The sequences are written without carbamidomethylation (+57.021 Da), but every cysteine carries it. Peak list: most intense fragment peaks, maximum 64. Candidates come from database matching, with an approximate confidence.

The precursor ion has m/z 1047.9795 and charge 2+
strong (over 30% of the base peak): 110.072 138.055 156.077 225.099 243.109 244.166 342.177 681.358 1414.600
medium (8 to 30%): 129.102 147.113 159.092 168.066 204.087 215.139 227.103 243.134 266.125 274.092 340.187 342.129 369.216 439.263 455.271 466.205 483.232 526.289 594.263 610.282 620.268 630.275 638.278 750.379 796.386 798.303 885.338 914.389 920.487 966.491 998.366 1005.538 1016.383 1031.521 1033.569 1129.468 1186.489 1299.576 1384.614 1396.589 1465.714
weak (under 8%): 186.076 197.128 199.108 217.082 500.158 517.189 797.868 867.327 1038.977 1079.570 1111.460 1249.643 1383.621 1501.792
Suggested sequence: EIEEHCSMLGLDPEIVSH
Conf.: confident, 99%
Mods: only the fixed ones
Calculated mass: 2093.9398 Da
Precursor mass error: +2.2 ppm
Share of listed intensity explained: 66%
Protein match: Elongation factor 3A (YEF3, P16521)
Position in protein: 874-891
Species: Saccharomyces cerevisiae
Stretches of unproven order: E1-I2, P13-I15
Peak labels:
* 110.072 = immonium H
* 156.077 = y1
* 199.108 = internal-PE-CO
* 215.139 = a2
* 225.099 = y2-H2O
* 227.103 = internal-PE
* 243.109 = y2
* 243.134 = b2
* 340.187 = internal-PEI
* 342.129 = internal-DPE
* 342.177 = y3
* 526.289 = internal-PEIVS
* 610.282 = a5
* 620.268 = b5-H2O
* 638.278 = b5
* 681.358 = y6
* 796.386 = y7
* 797.868 = y14²⁺
* 798.303 = b6
* 867.327 = b7-H2O
* 885.338 = b7
* 966.491 = y9
* 998.366 = b8-H2O
* 1016.383 = b8
* 1038.977 = parent-H2O²⁺
* 1079.570 = y10
* 1111.460 = b9-H2O
* 1129.468 = b9
* 1186.489 = b10
* 1299.576 = b11
* 1396.589 = b12-H2O
* 1414.600 = b12

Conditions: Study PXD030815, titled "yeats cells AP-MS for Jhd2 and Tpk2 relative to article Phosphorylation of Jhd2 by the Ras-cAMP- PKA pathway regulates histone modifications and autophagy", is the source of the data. The sample was sourced from Saccharomyces cerevisiae. Conditions of this sample: material: affinity-purified protein complexes from cell lysate; medium: YPD rich medium; time: grown to OD600 1.0; extract: anti-FLAG or IgG bead affinity purification, on-bead trypsin digest. Peptides were generated by digestion with trypsin. MS instrument: Q Exactive HF | fragmentation: HCD.